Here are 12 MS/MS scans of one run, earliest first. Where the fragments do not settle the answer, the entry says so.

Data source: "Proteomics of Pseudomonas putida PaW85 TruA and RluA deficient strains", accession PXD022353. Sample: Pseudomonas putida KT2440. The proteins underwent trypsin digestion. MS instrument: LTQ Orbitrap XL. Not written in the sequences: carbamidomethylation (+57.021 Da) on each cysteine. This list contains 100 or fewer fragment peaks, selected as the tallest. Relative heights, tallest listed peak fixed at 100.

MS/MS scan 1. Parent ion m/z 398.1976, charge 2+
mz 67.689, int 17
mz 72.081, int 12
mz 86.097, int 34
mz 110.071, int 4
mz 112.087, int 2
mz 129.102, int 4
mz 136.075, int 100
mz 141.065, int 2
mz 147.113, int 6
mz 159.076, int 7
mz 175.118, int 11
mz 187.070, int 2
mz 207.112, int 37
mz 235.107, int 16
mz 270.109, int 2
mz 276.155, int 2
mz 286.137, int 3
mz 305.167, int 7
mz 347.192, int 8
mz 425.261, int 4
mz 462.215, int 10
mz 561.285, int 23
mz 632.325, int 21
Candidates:
* YAVDAEK, probability 99%
Monoisotopic mass: 794.3810 Da; Organism: Pseudomonas putida; Order not fixed by the main ion series: none
Peak annotations:
* 72.08 = imm. V
* 129.10 = y1-H2O
* 136.08 = imm. Y
* 147.11 = y1
* 159.08 = internal DA-CO
* 187.07 = internal DA
* 207.11 = a2
* 235.11 = b2
* 276.16 = y2
* 286.14 = internal AVD
* 347.19 = y3
* 462.22 = y4
* 561.29 = y5
* 632.33 = y6

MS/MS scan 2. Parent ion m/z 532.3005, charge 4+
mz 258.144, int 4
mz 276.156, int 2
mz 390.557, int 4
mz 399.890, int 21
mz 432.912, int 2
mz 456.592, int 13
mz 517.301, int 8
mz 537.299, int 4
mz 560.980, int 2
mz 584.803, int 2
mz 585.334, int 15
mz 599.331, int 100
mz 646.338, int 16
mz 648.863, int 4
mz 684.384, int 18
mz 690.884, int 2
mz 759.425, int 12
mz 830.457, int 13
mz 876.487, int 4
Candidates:
* SLHRRPLAEHVAIEAAVEK, probability 90%
Monoisotopic mass: 2125.1756 Da; Organism: Pseudomonas putida; Order not fixed by the main ion series: S1-H10, E18-K19
Peak annotations:
* 258.14 = y2-H2O
* 276.16 = y2
* 399.89 = b10 3+
* 432.91 = b11 3+
* 456.59 = b12 3+
* 517.30 = y5
* 537.30 = b14 3+
* 560.98 = b15 3+
* 599.33 = b10 2+
* 646.34 = y6
* 648.86 = b11 2+
* 684.38 = b12 2+
* 759.43 = y7
* 830.46 = y8
* 876.49 = b16 2+

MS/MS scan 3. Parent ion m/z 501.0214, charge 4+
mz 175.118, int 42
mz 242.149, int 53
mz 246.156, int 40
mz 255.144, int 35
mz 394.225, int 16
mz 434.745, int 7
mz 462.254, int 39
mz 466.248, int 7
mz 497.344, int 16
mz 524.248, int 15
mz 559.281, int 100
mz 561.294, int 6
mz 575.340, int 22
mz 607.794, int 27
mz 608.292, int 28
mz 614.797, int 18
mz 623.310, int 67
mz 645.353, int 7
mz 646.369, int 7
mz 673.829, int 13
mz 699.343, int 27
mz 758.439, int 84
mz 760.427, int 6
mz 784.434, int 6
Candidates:
* KLALAASTQADRVDSVEAR, probability 90%
Monoisotopic mass: 2000.0651 Da; Organism: Pseudomonas putida; Order not fixed by the main ion series: K1-A5, A6-S7, A10-D11, R12-D14, S15-E17
Peak annotations:
* 175.12 = y1
* 246.16 = y2
* 466.25 = y8 2+
* 497.34 = b5
* 559.28 = y10 2+
* 561.29 = y5
* 614.80 = y11-NH3 2+
* 623.31 = y11 2+
* 673.83 = y12 2+

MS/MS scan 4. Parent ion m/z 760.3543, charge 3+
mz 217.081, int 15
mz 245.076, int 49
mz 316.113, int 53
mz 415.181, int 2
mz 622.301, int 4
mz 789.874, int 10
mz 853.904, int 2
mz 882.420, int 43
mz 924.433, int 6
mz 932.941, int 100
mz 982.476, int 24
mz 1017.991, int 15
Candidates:
* DEAVTGQSEMLKAEENRSER, probability 90%
Monoisotopic mass: 2278.0496 Da; Organism: Pseudomonas putida; Order not fixed by the main ion series: D1-E2, S8-R20
Peak annotations:
* 217.08 = a2
* 245.08 = b2
* 316.11 = b3
* 415.18 = b4
* 789.87 = y13 2+
* 853.90 = y14 2+
* 882.42 = y15 2+
* 924.43 = y16-NH3 2+
* 932.94 = y16 2+
* 982.48 = y17 2+
* 1017.99 = y18 2+

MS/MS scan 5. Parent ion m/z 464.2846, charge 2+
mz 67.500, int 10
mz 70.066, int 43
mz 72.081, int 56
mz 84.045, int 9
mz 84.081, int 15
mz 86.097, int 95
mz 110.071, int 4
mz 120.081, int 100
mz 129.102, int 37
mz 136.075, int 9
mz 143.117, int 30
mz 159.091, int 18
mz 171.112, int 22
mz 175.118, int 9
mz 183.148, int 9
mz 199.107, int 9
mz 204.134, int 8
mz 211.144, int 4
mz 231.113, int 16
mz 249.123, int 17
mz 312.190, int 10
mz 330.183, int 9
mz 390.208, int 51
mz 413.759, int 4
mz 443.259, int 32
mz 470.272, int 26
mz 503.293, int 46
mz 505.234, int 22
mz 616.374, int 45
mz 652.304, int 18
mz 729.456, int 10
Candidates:
* TPLASVLAR, probability 98%
Monoisotopic mass: 926.5549 Da; Organism: Pseudomonas putida; Order not fixed by the main ion series: A4-A8
Peak annotations:
* 70.07 = imm. P
* 72.08 = imm. V
* 86.10 = imm. L/I
* 171.11 = a2
* 175.12 = y1
* 199.11 = b2
* 312.19 = b3
* 413.76 = y8 2+
* 616.37 = y6
* 729.46 = y7

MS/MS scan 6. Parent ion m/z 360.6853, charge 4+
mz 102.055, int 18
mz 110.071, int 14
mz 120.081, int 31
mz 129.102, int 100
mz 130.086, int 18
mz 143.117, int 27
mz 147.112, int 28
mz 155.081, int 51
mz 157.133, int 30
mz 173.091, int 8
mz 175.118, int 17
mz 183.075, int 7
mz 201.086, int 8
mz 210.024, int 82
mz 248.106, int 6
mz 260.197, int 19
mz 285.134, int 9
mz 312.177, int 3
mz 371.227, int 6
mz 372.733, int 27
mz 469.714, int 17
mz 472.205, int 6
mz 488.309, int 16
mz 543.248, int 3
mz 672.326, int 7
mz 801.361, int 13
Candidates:
* ALGLFHESLCHR, probability 99%
Monoisotopic mass: 1438.7140 Da; Organism: Pseudomonas putida; Order not fixed by the main ion series: A1-L4, S8-L9
Peak annotations:
* 102.06 = imm. E
* 110.07 = imm. H
* 120.08 = imm. F
* 157.13 = a2
* 175.12 = y1
* 312.18 = y2
* 469.71 = y7 2+
* 472.21 = y3
* 543.25 = y8 2+
* 672.33 = y5
* 801.36 = y6

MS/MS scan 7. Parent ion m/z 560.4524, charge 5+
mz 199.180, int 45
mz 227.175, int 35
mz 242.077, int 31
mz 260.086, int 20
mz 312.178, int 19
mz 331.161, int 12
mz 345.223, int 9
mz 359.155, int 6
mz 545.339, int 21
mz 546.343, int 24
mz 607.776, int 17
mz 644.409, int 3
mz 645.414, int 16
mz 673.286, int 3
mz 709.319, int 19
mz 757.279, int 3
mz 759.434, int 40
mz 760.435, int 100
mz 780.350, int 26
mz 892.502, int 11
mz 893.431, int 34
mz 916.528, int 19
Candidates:
* CEPTPDGIIIDGGQMGGGEVHGHGDHR, probability 60%
* something unlisted, probability 40%
Peak annotations:
* 312.18 = y2
* 607.78 = y12 2+
* 673.29 = y13 2+
* 757.28 = b7
Probably mixed in: DSGVDVTVGLR (2+), giving b3 260.09, y3 345.22, b4 359.16, y5 545.34, y6 644.41, y7 759.43

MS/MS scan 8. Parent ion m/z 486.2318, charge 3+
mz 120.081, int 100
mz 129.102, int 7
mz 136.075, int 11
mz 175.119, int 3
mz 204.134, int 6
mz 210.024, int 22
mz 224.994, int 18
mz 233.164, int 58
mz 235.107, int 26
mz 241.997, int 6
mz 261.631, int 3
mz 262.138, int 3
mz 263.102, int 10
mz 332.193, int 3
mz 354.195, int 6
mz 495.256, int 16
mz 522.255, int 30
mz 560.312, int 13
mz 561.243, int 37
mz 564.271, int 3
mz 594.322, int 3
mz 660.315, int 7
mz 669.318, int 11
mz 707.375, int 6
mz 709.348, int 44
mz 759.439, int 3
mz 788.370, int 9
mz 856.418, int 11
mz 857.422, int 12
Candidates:
* SRGMEVQFPYDK, probability 90%
Monoisotopic mass: 1455.6816 Da; Organism: Pseudomonas putida; Order not fixed by the main ion series: S1-E5, P9-Y10, D11-K12
Peak annotations:
* 120.08 = imm. F
* 129.10 = y1-H2O
* 136.08 = imm. Y
* 261.63 = y4 2+
* 262.14 = y2
* 522.26 = y4
* 561.24 = b5
* 660.32 = b6
* 669.32 = y5
* 788.37 = b7
Probably mixed in: LFDVYQGK (2+), giving y2 204.13, y3 332.19, y4 495.26, y5 594.32, y6 709.35, y7 856.42

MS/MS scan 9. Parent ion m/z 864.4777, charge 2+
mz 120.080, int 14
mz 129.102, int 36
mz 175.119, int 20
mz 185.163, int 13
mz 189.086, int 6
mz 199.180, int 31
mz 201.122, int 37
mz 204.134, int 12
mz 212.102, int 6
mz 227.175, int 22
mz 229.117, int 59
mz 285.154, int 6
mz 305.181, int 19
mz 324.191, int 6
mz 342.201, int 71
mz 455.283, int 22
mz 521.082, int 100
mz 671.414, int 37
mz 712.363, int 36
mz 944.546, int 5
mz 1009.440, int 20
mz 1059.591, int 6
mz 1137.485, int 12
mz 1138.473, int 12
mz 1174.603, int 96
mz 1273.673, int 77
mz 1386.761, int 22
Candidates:
* EVLLVDDSSVALAQLR, probability 99%
Monoisotopic mass: 1726.9465 Da; Organism: Pseudomonas putida; Order not fixed by the main ion series: E1-V2, S8-V10, A11-L15
Peak annotations:
* 175.12 = y1
* 199.18 = internal LL-CO
* 201.12 = a2
* 227.18 = internal LL
* 229.12 = b2
* 324.19 = b3-H2O
* 342.20 = b3
* 455.28 = b4
* 671.41 = y6
* 944.55 = y9
* 1059.59 = y10
* 1174.60 = y11
* 1273.67 = y12
* 1386.76 = y13

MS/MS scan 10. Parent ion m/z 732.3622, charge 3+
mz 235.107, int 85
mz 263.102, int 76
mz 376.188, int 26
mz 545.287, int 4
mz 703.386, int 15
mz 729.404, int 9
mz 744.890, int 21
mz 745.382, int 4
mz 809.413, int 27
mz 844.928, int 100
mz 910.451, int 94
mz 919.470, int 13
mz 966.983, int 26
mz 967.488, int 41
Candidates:
* DFLMAEQAFRQEALLCPR, probability 85%
* DFIMAEQAFRQEALLCPR, probability 5%
Mass alone cannot separate the I and L versions.
Monoisotopic mass: 2194.0663 Da; Organism: Pseudomonas putida; Order not fixed by the main ion series: D1-F2, Q7-E12, A13-L14, L15-R18
Peak annotations (best match):
* 235.11 = a2
* 263.10 = b2
* 376.19 = b3
* 545.29 = y4
* 729.40 = y6
* 744.89 = y12 2+
* 809.41 = y13 2+
* 844.93 = y14 2+
* 910.45 = y15 2+
* 966.98 = y16 2+
* 967.49 = y16 2+ 13C

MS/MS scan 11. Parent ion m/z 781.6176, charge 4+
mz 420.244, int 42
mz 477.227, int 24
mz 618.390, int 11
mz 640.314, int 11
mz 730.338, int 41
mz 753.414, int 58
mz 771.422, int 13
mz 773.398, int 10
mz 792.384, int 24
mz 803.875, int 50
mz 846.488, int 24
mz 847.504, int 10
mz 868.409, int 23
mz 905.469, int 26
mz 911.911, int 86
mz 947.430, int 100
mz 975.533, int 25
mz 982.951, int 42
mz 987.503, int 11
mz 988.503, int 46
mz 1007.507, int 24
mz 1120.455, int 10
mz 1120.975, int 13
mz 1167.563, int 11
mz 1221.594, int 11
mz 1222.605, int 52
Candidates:
* LGTDVTLALDCAASEFYEDGKYNLSGEGK, probability 90%
Monoisotopic mass: 3122.4390 Da; Organism: Pseudomonas putida; Order not fixed by the main ion series: L1-A8, D10-C11, Y17-E18, D19-L24, S25-K29
Peak annotations:
* 477.23 = y5
* 730.34 = y13 2+
* 753.41 = b8-H2O
* 771.42 = b8
* 803.88 = y14 2+
* 868.41 = y15 2+
* 911.91 = y16 2+
* 947.43 = y17 2+
* 982.95 = y18 2+
* 1120.46 = y20 2+
* 1167.56 = y11

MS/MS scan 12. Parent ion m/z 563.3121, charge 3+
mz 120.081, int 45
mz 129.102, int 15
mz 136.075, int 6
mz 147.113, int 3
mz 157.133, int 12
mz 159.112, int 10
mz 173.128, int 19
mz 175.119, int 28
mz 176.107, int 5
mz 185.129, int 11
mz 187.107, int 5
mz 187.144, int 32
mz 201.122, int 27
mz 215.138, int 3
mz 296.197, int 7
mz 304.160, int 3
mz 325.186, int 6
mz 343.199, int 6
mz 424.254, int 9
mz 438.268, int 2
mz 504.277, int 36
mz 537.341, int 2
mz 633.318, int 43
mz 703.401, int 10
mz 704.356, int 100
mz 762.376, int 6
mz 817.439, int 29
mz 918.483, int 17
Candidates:
* LSIAAVSQTLAESLER, probability 99%
Monoisotopic mass: 1686.9152 Da; Organism: Pseudomonas putida; Order not fixed by the main ion series: L1-S2, I3-Q8, S13-L14
Peak annotations:
* 157.13 = internal IA-CO
* 159.11 = internal VS-CO
* 173.13 = a2
* 175.12 = y1
* 185.13 = internal IA
* 187.11 = internal VS
* 187.14 = internal TL-CO
* 201.12 = b2
* 215.14 = internal TL
* 296.20 = b3-H2O
* 304.16 = y2
* 325.19 = internal QTL-H2O
* 343.20 = internal QTL
* 438.27 = b5-H2O
* 504.28 = y4
* 537.34 = b6-H2O
* 633.32 = y5
* 704.36 = y6
* 817.44 = y7
* 918.48 = y8